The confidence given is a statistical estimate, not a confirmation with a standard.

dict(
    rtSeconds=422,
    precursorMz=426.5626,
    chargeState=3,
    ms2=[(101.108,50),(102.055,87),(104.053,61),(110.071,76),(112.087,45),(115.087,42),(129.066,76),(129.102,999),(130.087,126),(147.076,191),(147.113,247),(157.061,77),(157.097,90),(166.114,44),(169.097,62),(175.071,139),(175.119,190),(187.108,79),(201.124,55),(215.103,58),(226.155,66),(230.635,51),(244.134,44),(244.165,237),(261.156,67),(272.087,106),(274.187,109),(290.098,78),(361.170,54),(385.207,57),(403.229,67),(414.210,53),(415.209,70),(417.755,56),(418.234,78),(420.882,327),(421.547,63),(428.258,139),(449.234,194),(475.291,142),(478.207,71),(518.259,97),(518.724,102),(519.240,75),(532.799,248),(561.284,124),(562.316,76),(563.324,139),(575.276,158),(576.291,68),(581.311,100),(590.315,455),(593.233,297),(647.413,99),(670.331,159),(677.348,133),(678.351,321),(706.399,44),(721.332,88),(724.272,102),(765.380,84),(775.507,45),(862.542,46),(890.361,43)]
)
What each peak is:
mz,ion
175.119,y1 +R
166.114,y2++ +R
230.635,y3++ +E
414.210,b4
561.284,b5 +F
101.108,imm(K)
102.055,imm(E)
112.087,imm(R-NH3)
Top hit: REAGFKEERR
Chance of being right: 90%
Alternative assignments: nothing close
Modified residues: none | Chemical formula: C53H88N20O17 | Monoisotopic mass: 1276.6636 Da | Share of listed intensity explained: 8% | Protein: Pseudouridine synthase (Amuc_0242, B2UMD6) | Taxon: Akkermansia muciniphila | Precursor neutral mass: 1276.666 Da

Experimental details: Taxonomy: Akkermansia muciniphila ATCC BAA-835. Sample details: strain: MucT (ATCC BAA-835); material: cells; medium: basal medium; treatment: vehicle control; time: 12 h. Protease used: trypsin. Fragmentation was carried out by HCD, with Orbitrap Exploris 480 as the instrument.